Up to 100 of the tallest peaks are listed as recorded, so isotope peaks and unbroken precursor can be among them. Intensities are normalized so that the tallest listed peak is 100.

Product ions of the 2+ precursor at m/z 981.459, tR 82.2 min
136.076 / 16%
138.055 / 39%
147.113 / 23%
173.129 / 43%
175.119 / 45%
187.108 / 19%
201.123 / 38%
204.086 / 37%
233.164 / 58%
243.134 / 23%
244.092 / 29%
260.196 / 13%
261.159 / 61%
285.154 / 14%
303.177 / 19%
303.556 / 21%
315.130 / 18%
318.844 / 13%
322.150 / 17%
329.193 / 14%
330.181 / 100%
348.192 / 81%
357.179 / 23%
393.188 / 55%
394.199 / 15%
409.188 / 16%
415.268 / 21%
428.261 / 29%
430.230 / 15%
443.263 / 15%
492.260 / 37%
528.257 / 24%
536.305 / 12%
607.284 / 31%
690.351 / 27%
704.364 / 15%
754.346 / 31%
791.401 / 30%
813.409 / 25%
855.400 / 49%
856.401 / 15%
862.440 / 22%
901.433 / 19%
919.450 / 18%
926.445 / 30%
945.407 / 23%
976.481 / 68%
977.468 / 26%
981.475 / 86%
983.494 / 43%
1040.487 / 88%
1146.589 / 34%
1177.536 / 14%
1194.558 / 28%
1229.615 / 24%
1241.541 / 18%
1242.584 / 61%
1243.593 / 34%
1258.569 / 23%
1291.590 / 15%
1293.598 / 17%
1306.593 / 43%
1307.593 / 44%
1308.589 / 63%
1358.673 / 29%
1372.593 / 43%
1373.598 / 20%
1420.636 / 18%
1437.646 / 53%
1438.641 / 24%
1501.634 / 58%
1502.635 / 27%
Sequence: LFSIENW(+31.99)GGATFDVAM(+15.99)R, 0.90
Modified residues: dioxidation on W7 and oxidation on M16 | Chemical formula: C87H128N22O28S | Theoretical neutral mass: 1960.8989 Da | Explained intensity: 61% | Source protein: Pyruvate carboxylase, mitochondrial (PC, Q29RK2) | Residues: 601-617 | Taxon: Bos taurus | Precursor neutral mass: 1960.903 Da
Peak assignments:
ion	m/z
int(SI-CO)	173.129
y1	175.119
int(SI)	201.123
a2	233.164
int(IE)	243.134
int(EN)	244.092
b2	261.159
y2	322.150
y3-CH4SO	329.193
b3-H2O	330.181
b3	348.192
int(IEN)	357.179
y3	393.188
y4-CH4SO	428.261
b4-H2O	443.263
y4	492.260
y5	607.284
y6-CH4SO	690.351
b6	704.364
y6	754.346
y7-CH4SO	791.401
y7	855.400
y7 isotope	856.401
y8-CH4SO	862.440
y8	926.445
y10-CH4SO	976.481
y10	1040.487
y11-CH4SO	1194.558
y11-NH3	1241.541
y11	1258.569
y12-CH4SO	1308.589
y12	1372.593
y12 isotope	1373.598
y13-CH4SO	1437.646
y13-CH4SO isotope	1438.641
y13	1501.634
y13 isotope	1502.635

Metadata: The sample originates from Bos taurus. Sample details: strain: German Holstein; material: kidney cortex and medulla; medium: total mixed ration, 15% crude protein. Cleaved with trypsin. Instrument used: Q Exactive HF.